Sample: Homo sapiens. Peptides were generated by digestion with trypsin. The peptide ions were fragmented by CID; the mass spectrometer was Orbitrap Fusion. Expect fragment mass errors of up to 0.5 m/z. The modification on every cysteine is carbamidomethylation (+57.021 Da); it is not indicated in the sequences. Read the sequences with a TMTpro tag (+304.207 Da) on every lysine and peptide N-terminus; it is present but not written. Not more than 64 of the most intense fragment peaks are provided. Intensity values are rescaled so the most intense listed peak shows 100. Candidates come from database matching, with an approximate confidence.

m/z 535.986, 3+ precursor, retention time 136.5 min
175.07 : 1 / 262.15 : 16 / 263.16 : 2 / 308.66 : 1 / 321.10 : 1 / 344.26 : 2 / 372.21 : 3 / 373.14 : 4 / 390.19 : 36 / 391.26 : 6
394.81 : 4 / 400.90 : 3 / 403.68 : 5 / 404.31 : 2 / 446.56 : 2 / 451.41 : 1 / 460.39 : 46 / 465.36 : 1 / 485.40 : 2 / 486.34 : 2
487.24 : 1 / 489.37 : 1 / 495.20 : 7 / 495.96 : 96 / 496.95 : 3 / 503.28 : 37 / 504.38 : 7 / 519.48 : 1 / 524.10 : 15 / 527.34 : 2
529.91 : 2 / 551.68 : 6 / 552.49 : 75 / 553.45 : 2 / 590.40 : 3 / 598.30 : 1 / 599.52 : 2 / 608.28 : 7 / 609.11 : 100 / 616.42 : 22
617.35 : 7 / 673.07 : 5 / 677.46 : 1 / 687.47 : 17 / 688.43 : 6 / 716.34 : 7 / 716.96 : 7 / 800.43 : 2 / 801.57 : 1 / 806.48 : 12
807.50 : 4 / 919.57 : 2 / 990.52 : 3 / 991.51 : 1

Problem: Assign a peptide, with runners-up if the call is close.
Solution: ALTSEIALLQSR - almost certain, 99%

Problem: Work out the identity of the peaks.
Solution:
262.15: y2
372.21: y3-H2O
373.14: y3-NH3
390.19: y3
391.26: y3 isotope
400.90: y7++
460.39: b6++
486.34: y4-NH3
495.96: b7++
503.28: y4
504.38: y4 isotope
552.49: b8++
590.40: b3
609.11: b9++
616.42: y5
617.35: y5 isotope
673.07: b10++
687.47: y6
688.43: y6 isotope
716.34: b11++
806.48: b5
807.50: b5 isotope
919.57: b6
990.52: b7
991.51: b7 isotope

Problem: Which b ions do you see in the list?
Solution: b3, b5, b6, b7, b8, b9, b10 and b11.

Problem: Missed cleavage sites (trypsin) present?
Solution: No missed cleavages.